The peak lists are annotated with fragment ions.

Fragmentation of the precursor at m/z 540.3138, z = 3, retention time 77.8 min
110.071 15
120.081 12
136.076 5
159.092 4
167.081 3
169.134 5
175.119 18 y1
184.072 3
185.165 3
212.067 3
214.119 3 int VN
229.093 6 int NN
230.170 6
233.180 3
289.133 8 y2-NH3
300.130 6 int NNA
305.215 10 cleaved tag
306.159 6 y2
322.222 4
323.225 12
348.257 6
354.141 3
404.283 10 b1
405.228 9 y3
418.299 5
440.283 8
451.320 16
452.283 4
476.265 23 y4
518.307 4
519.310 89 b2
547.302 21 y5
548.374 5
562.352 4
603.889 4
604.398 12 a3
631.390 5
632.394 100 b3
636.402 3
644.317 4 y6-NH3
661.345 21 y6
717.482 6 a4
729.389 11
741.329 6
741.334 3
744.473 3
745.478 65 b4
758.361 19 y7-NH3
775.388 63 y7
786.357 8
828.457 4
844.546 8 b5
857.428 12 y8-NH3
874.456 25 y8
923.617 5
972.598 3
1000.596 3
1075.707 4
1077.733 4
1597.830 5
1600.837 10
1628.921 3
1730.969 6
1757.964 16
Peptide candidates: {"[+304.2071]-VDILVNNAAVMR": "firm, 99%"}
Molecular formula: C64[13C]7H124N18[15N]2O20S
Mass error: -0.1 ppm
Bonds covered: 11 of 11
Order taken from the database: none

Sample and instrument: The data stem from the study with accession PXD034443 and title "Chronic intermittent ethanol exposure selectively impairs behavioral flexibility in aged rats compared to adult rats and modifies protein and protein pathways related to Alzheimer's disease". Species: Rattus norvegicus. Experimental condition: material: hippocampus; time: aged (70 weeks old at start); tmt mix: ethanol gavage and water gavage rats; fraction: 12. Proteins were subjected to digestion with trypsin. For these measurements the instrument was Q Exactive HF.